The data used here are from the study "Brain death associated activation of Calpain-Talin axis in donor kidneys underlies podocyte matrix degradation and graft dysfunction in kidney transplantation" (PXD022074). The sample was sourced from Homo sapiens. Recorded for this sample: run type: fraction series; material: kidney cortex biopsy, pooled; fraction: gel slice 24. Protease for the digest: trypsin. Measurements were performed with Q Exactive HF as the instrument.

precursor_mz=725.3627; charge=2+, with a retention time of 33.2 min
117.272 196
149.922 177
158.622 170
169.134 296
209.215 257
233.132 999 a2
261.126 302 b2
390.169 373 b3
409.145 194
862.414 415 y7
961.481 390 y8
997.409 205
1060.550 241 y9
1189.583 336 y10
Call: M(+15.99)IEVVC(+57.02)NDRLGK
Match probability: 90%
Modifications: oxidation on M1 and carbamidomethylation on C6; Formula: C59H104N18O20S2; Theoretical neutral mass: 1448.7116 Da; Mass error: -0.5 ppm; Share of listed intensity explained: 67%; Bond coverage: 4 of 11; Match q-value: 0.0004; Species: Homo sapiens; Residues whose order the peaks leave open: M1-I2, C6-K12